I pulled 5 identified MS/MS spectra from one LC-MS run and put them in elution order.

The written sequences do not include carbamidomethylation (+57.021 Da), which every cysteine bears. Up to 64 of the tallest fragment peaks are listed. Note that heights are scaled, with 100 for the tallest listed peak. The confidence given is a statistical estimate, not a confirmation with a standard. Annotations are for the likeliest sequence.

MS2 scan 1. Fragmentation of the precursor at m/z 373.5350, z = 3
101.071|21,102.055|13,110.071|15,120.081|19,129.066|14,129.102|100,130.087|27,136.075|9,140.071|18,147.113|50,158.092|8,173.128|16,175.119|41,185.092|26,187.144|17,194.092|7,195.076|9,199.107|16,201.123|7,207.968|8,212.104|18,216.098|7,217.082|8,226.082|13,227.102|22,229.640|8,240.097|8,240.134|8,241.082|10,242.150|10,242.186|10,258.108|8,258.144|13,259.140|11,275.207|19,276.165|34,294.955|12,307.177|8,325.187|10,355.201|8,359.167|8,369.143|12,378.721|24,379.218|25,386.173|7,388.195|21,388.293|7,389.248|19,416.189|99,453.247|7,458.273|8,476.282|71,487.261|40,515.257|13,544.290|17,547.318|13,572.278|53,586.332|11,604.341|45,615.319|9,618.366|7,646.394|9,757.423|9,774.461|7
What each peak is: y1 at 175.12, y2 at 276.17, y3 at 389.25, y4 at 476.28, y5 at 547.32, y6 at 604.34, b3 at 359.17, b4 at 416.19, b5 at 515.26, b6 at 572.28, y1-17 at 158.09, y2-17 at 259.14, y4-18 at 458.27, y4-18(2+) at 229.64, y6-18 at 586.33, a4 at 388.20, a5 at 487.26, internal-GAS at 216.10
Plausible peptides:
1) RDSGVGASLTR - 99%

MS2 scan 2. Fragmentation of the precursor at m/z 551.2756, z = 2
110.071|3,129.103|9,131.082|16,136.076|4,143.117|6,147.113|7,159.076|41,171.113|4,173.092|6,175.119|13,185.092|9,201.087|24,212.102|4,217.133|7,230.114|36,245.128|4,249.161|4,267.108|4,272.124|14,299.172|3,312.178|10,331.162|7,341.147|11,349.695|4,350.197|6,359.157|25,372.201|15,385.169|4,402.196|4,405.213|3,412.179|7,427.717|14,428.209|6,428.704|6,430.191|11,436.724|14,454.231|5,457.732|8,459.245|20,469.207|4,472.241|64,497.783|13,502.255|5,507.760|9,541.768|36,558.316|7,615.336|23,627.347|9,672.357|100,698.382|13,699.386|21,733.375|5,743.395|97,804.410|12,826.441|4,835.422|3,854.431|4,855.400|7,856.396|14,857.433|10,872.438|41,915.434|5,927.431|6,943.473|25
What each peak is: y1 at 175.12, y2 at 312.18, y3 at 459.25, y4 at 558.32, y5 at 615.34, y6 at 672.36, y7 at 743.40, y7(2+) at 372.20, y8 at 872.44, y8(2+) at 436.72, y9 at 943.47, y9(2+) at 472.24, y10(2+) at 507.76, b2 at 159.08, b3 at 230.11, b4 at 359.16, b5 at 430.19, b10 at 927.43, y8-18 at 854.43, y8-18(2+) at 427.72, y8-17(2+) at 428.21, b3-18 at 212.10, b4-18 at 341.15, b5-18 at 412.18, b6-18 at 469.21, a2 at 131.08, a4 at 331.16, a5 at 402.20, internal-AE-28 at 173.09, internal-AE at 201.09, internal-AAE at 272.12, H immonium at 110.07
Plausible peptides:
1) SAAEAGGVFHR - 99%

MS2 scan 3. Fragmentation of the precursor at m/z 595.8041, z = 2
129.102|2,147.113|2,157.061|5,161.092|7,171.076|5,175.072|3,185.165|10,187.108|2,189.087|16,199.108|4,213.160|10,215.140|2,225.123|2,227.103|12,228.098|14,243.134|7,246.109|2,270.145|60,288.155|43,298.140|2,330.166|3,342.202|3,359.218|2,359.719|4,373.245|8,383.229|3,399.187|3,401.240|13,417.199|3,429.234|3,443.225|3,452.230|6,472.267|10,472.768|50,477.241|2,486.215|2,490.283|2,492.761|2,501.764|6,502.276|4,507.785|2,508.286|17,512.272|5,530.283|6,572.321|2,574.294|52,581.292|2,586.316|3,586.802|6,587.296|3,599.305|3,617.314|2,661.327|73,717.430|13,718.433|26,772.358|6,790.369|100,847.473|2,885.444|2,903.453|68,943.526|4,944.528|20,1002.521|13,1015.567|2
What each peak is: y4 at 477.24, y5 at 574.29, y6 at 661.33, y7 at 790.37, y8 at 903.45, y8(2+) at 452.23, y9 at 1002.52, y9(2+) at 501.76, b2 at 189.09, b3 at 288.16, b4 at 401.24, b5 at 530.28, b6 at 617.31, y7-18 at 772.36, y8-18 at 885.44, y8-18(2+) at 443.23, y9-18(2+) at 492.76, b2-18 at 171.08, b3-18 at 270.15, b4-18 at 383.23, b5-18 at 512.27, b6-18 at 599.31, a2 at 161.09, a4 at 373.25, p-18(2+) at 586.80, p-17(2+) at 587.30, internal-VI-28 at 185.17, internal-SV at 187.11, internal-VI at 213.16, internal-IE-28 at 215.14, internal-IE-18 at 225.12, internal-IE at 243.13, internal-IES at 330.17, internal-VIE at 342.20, internal-SVIE at 429.23
Plausible peptides:
1) TSVIESPSTNR - 99%

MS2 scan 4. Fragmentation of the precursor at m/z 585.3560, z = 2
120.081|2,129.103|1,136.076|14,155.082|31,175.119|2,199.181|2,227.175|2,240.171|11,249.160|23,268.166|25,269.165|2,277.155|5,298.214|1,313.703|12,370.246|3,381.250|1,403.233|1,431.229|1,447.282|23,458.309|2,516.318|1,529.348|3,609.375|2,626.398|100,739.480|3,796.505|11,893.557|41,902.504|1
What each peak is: y1 at 175.12, y4 at 458.31, y5 at 529.35, y6 at 626.40, y6(2+) at 313.70, y7 at 739.48, y7(2+) at 370.25, y8 at 796.51, y9 at 893.56, y9(2+) at 447.28, b2 at 277.16, b4 at 431.23, y6-17 at 609.38, a2 at 249.16, a4 at 403.23, internal-PG at 155.08, internal-PGI at 268.17, Y immonium at 136.08
Plausible peptides:
1) LYPGIPAALVR - 99%

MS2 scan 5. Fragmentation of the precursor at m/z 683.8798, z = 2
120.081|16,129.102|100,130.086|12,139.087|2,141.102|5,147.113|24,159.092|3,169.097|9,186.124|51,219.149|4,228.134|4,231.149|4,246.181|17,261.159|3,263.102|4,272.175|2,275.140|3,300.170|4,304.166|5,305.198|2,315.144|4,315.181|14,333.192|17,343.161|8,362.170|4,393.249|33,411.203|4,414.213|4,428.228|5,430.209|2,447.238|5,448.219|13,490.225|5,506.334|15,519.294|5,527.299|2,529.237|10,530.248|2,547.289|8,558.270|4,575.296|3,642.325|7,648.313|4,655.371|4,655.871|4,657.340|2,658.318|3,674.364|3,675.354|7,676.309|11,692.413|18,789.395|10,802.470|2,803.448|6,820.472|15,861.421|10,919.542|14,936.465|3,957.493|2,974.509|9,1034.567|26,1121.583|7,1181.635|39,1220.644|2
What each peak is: y1 at 147.11, y2 at 246.18, y3 at 393.25, y4 at 506.33, y5 at 692.41, y6 at 820.47, y7 at 919.54, y8 at 1034.57, y9 at 1181.64, y10(2+) at 655.37, b2 at 186.12, b3 at 333.19, b4 at 448.22, b5 at 547.29, b7 at 861.42, b8 at 974.51, b9 at 1121.58, b10 at 1220.64, y1-18 at 129.10, y1-17 at 130.09, y6-17 at 803.45, b2-17 at 169.10, b3-18 at 315.18, b4-18 at 430.21, b6-18 at 657.34, b6-17 at 658.32, a3 at 305.20, a5 at 519.29, internal-VQ at 228.13, internal-IF at 261.16, internal-FD at 263.10, internal-WI-28 at 272.18, internal-WI at 300.17, internal-QW at 315.14, internal-DVQ at 343.16, internal-FDV at 362.17, internal-VQW at 414.21, internal-QWI at 428.23, internal-WIF at 447.24, internal-VQWI at 527.30, internal-DVQW at 529.24, internal-QWIF at 575.30, F immonium at 120.08, W immonium at 159.09, y10(2+) isotope at 655.87
Plausible peptides:
1) GKFDVQWIFVK - 99%

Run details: The sample: run type: standard. Fragmentation technique: HCD. Sample: chemically synthesised peptides.